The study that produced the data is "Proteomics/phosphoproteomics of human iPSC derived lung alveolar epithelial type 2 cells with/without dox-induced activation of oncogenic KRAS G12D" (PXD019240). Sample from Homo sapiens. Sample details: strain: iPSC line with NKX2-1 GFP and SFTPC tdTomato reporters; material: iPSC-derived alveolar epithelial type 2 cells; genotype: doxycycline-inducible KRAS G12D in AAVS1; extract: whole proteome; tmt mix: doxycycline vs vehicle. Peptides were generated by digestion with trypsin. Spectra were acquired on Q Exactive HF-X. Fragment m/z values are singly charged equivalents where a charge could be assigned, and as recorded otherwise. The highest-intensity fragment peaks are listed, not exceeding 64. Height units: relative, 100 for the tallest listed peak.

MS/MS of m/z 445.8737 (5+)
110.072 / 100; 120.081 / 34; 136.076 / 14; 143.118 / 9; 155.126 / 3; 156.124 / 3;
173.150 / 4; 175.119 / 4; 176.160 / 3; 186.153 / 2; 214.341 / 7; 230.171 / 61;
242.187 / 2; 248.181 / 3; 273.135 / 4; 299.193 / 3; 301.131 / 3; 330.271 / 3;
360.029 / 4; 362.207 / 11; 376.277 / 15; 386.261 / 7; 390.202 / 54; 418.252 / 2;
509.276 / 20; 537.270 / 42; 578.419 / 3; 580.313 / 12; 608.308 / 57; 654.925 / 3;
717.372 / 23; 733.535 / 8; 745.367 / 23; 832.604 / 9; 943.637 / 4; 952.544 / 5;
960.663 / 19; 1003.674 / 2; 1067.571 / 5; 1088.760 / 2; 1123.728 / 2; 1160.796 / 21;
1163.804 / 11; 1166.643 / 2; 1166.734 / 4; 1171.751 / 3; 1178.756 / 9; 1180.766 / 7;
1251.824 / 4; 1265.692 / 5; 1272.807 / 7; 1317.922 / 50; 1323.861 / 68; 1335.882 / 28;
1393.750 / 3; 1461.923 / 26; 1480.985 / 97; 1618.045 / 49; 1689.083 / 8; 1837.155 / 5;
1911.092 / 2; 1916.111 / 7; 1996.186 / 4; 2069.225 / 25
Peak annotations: 376.28 y_1 +K(tmt), 733.54 y_2 +K(tmt), 832.60 y_3 +V, 960.66 y_4 +Q, 1317.92 y_5 +K(tmt), 1480.99 y_6 +Y, 1618.05 y_7 +H, 1689.08 y_8 +A, 390.20 b_1 +(tmt)-C(cam), 537.27 b_2 +F, 608.31 b_3 +A, 745.37 b_4 +H, 1265.69 b_6 +YK(tmt), 1393.75 b_7 +Q, 943.64 y_4-NH3, 362.21 a_1, 509.28 a_2, 580.31 a_3, 717.37 a_4, 273.14 int. HY-CO, 301.13 int. HY, 110.07 imm(H), 120.08 imm(F), 136.08 imm(Y), 230.17 whole tag
Best hit: (tmt)-C(cam)FAHYK(tmt)QVK(tmt)K(tmt) - 99%
Formula: C92[13C]16H173N21[15N]4O22S
Monoisotopic mass: 2224.3326 Da
Mass error: -0.2 ppm
Matched intensity: 70%
Backbone bonds with an ion: 9 of 9
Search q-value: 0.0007
Source protein: DnaJ homolog subfamily C member 3 (DNAJC3, Q13217)
Protein's organism: Homo sapiens
Stretches of unproven order: none